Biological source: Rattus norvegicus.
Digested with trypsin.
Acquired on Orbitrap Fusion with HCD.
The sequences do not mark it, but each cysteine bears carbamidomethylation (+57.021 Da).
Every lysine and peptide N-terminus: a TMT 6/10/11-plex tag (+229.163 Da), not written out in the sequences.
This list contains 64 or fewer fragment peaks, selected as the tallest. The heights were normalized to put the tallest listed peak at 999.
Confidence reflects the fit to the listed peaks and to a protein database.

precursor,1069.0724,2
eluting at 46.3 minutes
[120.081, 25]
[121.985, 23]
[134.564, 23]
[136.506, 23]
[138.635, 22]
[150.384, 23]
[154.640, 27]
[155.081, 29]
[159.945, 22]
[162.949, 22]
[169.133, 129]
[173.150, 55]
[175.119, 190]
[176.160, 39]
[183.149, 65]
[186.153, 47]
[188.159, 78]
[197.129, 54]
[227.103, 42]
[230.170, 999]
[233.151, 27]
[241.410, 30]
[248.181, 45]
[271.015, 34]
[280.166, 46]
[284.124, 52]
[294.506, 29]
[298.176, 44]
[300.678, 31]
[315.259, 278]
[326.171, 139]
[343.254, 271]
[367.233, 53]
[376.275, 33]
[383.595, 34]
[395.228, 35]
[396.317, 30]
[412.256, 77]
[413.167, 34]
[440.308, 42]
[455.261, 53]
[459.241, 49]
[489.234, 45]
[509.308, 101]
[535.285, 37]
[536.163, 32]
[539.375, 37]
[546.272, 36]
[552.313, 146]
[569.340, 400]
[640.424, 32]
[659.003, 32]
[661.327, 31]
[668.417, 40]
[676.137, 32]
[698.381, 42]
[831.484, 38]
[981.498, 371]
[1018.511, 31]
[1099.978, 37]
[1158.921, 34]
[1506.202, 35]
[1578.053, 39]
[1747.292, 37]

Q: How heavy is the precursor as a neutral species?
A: 2136.130 Da, from (m/z − 1.00728) × 2.

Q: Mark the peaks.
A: 175.119 -> y(1) +R, 569.340 -> y(5), 698.381 -> y(6) +E, 981.498 -> y(9) +PGE, 343.254 -> b(1) +L, 440.308 -> b(2) +P, 539.375 -> b(3) +V, 668.417 -> b(4) +E, 831.484 -> b(5) +Y, 455.261 -> y(4)-NH3, 552.313 -> y(5)-NH3, 315.259 -> a(1), 640.424 -> a(4), 280.166 -> internal PTV-H2O, 284.124 -> internal PGE, 298.176 -> internal PTV, 326.171 -> internal PVE, 395.228 -> internal PPTV, 413.167 -> internal PGEE, 489.234 -> internal PVEY, 230.170 -> whole tag

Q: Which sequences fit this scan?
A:
#1 LPVEYPLDPGEEPPTVR	high, 99%

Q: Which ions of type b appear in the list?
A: b1, b2, b3, b4 and b5.

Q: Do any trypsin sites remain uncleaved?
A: No missed sites.

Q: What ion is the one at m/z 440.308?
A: What appears at m/z 440.308 is b(2), namely the first 2 residues (LP), charge 1+.

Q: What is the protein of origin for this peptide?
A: FERM domain containing 4A (Frmd4a, A0A8I6AR03), residues 456 to 472; number of other genes with the same peptide: 1.